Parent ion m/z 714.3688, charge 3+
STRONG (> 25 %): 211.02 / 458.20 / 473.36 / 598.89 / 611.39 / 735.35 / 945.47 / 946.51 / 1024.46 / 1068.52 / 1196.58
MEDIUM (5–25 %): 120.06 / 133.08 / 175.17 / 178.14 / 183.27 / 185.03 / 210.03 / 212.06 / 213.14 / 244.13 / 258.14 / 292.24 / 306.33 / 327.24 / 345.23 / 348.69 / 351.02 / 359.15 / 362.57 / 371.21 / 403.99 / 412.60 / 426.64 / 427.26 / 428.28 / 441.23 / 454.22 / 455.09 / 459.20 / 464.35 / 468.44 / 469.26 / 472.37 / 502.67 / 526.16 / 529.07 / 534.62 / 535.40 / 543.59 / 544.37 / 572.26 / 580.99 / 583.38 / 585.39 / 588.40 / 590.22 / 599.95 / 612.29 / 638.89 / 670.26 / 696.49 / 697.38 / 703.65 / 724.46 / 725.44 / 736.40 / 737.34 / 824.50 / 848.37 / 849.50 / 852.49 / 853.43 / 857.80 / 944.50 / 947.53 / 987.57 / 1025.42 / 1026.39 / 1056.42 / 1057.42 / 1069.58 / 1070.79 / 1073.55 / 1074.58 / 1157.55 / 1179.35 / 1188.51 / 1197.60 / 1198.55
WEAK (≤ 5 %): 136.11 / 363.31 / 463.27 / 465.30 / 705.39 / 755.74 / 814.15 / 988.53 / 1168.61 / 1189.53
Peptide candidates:
1) RGHLFLQTDQPIYNPGQ[+0.9840]R (prob. 95%)
Modifications: deamidation on Q17; Elemental formula: C95H145N29O28; Calculated monoisotopic mass: 2140.0814 Da; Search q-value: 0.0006; Neutral mass: 2140.085 Da; Stretches of unproven order: R1-L4, P15-Q17
Fragment assignments:
F immonium	120.06
Y immonium	136.11
y1	175.17
b5++	306.33
y4-NH3	441.23
y4	458.20
y4 13C	459.20
b4	464.35
b4 13C	465.30
y8++	473.36
y5	572.26
a5	583.38
b10++	598.89
b5	611.39
b5 13C	612.29
b6	724.46
b6 13C	725.44
y6	735.35
y6 13C	736.40
a7	824.50
y7	848.37
y7 13C	849.50
b7	852.49
b7 13C	853.43
y8	945.47
y8 13C	946.51
b9	1068.52
b9 13C	1069.58
y9	1073.55
y9 13C	1074.58
y10	1188.51
y10 13C	1189.53
b10	1196.58
b10 13C	1197.60

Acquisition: The biological material was derived from Homo sapiens. Conditions of this sample: material: cerebrospinal fluid; clinical group: non-pregnant. Digestion: trypsin. The mass spectrometer used was Orbitrap Fusion Lumos, with HCD as the fragmentation method. Fragment tolerance: 0.5 m/z.